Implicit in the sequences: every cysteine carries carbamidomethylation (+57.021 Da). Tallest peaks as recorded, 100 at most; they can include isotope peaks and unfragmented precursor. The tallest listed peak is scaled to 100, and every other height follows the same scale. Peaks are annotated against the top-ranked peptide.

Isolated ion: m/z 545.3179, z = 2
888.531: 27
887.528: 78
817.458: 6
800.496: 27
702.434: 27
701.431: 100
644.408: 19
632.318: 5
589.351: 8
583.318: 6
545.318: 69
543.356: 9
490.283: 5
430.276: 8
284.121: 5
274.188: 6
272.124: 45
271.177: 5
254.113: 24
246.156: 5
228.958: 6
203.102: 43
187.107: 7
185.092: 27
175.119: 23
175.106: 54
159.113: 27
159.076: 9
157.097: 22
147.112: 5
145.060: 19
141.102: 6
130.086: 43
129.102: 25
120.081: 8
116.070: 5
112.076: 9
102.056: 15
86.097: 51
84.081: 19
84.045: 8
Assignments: 175.119 is y1 +R, 246.156 is y2 +A, 430.276 is y4 +AI, 543.356 is y5 +L, 644.408 is y6 +T, 701.431 is y7 +G, 800.496 is y8 +V, 887.528 is y9 +S, 203.102 is b2 +TT, 185.092 is b2-H2O, 272.124 is b3-H2O, 175.106 is a2, 545.318 is precursor 2+, 129.102 is VG-CO internal, 157.097 is VG internal, 159.076 is GT internal, 159.113 is SV-CO internal, 187.107 is SV internal, 86.097 is Imm-L/I, 702.434 is y7 isotope, 888.531 is y9 isotope
Rank 1: TTSVGTLAIAR [almost certain]
Calculated mass: 1088.6190 Da; Matched intensity: 77%; From protein: 2,5-dioxovalerate dehydrogenase (CCNA_02881, A0A0H3CBS0)

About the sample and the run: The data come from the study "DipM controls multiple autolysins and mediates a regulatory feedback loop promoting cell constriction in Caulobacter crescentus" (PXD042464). This sample is of Caulobacter vibrioides origin. Experimental condition: strain: NA1000 derivative; material: cells; extract: anti-FLAG co-immunoprecipitation after formaldehyde crosslinking. Proteins were digested with trypsin. Acquisition: HCD on Q Exactive Plus.